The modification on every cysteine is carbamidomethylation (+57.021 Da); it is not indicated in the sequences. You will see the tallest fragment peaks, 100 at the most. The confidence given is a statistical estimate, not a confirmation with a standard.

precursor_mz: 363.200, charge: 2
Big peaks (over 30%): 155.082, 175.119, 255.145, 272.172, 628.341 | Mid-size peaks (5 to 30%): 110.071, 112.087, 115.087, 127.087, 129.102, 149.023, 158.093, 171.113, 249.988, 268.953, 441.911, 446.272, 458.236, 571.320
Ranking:
  PGLGEPR	about even, 45%
  PGALDPR	less likely, 35%
  PGLPGER	less likely, 20%
Another sequence also explains some of the peaks.
Measured neutral mass: 724.385 Da
Ion assignments under the best match: 272.172 is y2 | 628.341 is y6 | 155.082 is b2 | 255.145 is y2-NH3 | 175.119 is y1 | 458.236 is y4 | 127.087 is a2 | 571.320 is y5 | 158.093 is y1-NH3 | 112.087 is imm R-NH3 | 171.113 is int GL

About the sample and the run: Sample source (organism): Rattus norvegicus. Sample details: method: nanoLC-MS/MS, data-dependent acquisition, label-free. Digestion enzyme: trypsin.